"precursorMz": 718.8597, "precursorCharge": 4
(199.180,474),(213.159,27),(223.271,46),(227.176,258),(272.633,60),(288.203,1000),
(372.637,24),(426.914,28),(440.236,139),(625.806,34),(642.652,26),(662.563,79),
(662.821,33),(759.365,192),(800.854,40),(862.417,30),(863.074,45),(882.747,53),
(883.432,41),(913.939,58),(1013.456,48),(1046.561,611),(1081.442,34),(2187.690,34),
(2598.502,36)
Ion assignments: 199.180 a2 | 227.176 b2 | 288.203 y2 | 862.417 b24^3 | 913.939 b17^2 | 1046.561 y9
First choice: IIFADHNGTEIADSARDPSTTRTDLR
Assignment confidence: 60%
Other candidates: none in contention
Neutral mass: 2871.410 Da

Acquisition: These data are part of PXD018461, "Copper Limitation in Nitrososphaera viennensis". Source species: Nitrososphaera viennensis EN76. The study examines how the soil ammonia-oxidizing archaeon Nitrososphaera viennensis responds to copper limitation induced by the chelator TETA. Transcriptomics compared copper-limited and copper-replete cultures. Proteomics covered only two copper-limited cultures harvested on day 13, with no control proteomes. Experimental condition: strain: EN76; material: cells; treatment: copper limitation (TETA chelator); time: 13 days; extract: TRIzol protein extract. The protease here was trypsin. The mass spectrometer was Q Exactive Plus. The software merged each recognised isotope cluster into one peak at charge 1.